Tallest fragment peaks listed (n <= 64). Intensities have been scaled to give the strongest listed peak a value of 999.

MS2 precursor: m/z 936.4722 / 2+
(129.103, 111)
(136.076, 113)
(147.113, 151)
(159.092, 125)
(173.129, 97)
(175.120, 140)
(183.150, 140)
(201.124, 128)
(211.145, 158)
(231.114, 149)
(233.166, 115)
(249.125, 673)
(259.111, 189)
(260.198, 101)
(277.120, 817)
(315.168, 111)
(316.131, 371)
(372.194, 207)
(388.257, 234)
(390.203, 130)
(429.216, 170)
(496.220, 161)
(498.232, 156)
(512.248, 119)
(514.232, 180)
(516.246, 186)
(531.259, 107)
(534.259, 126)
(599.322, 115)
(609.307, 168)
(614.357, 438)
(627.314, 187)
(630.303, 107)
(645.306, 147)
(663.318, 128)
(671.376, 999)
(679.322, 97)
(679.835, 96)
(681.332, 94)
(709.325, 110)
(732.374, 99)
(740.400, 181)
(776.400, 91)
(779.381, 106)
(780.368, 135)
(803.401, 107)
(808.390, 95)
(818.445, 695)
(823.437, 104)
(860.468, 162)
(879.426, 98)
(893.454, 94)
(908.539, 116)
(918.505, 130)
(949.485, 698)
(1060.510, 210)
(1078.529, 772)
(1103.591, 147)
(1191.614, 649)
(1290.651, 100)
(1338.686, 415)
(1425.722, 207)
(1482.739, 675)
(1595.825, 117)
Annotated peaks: y1-H2O at 129.103, y1 at 147.113, a2 at 249.125, b2-H2O at 259.111, y2 at 260.198, b2 at 277.120, b3-H2O at 372.194, y4 at 388.257, b3 at 390.203, b4-H2O at 429.216, b5-H2O at 516.246, y10-NH3++ at 531.259, b5 at 534.259, y6 at 614.357, b6-H2O at 663.318, y7 at 671.376, b6 at 681.332, b7-H2O at 776.400, y8 at 818.445, y9 at 949.485, y10-H2O at 1060.510, y10 at 1078.529, y11 at 1191.614, y12 at 1338.686, y13 at 1425.722, y14 at 1482.739, y15 at 1595.825
Top candidate: EFIGSFLEMFGPEGALK
Reliability: confident
Competing matches: nothing close
Mods: none; Theoretical neutral mass: 1870.9175 Da; Matched intensity: 65%; Backbone bonds with an ion: 13 of 16; Protein's organism: Homo sapiens; Measured neutral mass: 1870.930 Da; Stretches of unproven order: E1-F2, P12-E13, G14-A15

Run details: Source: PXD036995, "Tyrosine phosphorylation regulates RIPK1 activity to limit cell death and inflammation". Biological source: Homo sapiens. Experimental condition: strain: HEK293T; material: cells; genotype: overexpression of Flag-tagged human RIPK1; treatment: anti-Flag pull-down of Flag-RIPK1; extract: anti-Flag immunoprecipitate, in-gel tryptic digest. The enzyme used for digestion was trypsin. Note that the data were acquired on Orbitrap Fusion with HCD fragmentation.